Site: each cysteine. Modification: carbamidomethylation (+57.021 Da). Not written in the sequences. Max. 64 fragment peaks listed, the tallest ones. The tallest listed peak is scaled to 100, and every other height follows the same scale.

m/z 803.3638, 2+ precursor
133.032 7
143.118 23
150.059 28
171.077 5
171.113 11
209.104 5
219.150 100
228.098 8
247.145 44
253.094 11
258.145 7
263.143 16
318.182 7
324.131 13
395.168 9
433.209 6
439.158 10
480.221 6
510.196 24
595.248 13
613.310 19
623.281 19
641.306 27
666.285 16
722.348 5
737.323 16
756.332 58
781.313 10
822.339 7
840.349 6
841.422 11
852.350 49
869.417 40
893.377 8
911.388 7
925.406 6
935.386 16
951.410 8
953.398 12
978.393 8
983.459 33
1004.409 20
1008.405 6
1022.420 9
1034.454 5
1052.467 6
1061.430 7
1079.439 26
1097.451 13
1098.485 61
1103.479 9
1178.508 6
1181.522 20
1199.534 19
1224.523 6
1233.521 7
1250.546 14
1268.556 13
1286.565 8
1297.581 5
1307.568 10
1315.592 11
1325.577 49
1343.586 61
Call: FVADAHDLNDTSGIM, probability 0.99
Modifications: none; Formula: C68H104N18O25S; Bonds covered: 12 of 14; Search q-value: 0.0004; Protein match: Cytochrome b-c1 complex subunit 1, mitochondrial (ucr-1, P98080); Residues whose order the peaks leave open: F1-V2, A5-H6
Matched peaks: a2 at 219.150 | b13 at 1343.586 | b10 at 1098.485 | b7 at 756.332 | b13-H2O at 1325.577 | b2 at 247.145 | b8 at 869.417 | b9 at 983.459 | y1 at 150.059 | b6 at 641.306 | int VA-CO at 143.118 | b11-H2O at 1181.522 | b11 at 1199.534 | a6 at 613.310 | y2 at 263.143 | b12-H2O at 1268.556 | int DAH at 324.131 | a8 at 841.422 | a13 at 1315.592 | int HD at 253.094 | int VA at 171.113 | int DAHD at 439.158 | int ADAH at 395.168 | b12 at 1286.565 | int SGI at 258.145 | b3 at 318.182 | b4 at 433.209 | int HDLN at 480.221 | int AH at 209.104

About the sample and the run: In terms of species, the sample is from Caenorhabditis elegans. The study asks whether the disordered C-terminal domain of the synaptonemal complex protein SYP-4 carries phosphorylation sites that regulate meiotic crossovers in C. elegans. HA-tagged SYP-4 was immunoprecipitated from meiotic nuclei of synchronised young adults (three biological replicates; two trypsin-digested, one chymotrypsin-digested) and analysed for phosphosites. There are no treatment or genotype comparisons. Sample conditions: strain: syp-4::ha(ie29); gfp::cosa-1(meIs8); genotype: HA-tagged SYP-4, GFP-tagged COSA-1; material: meiotic nuclei from germline; time: young adult (48 hours after L1); medium: peptone-enriched nematode growth medium with E. coli OP50; treatment: bait: anti-HA antibody (SYP-4::HA); extract: anti-HA immunoprecipitation, in-gel digestion. Digestion was done with chymotrypsin.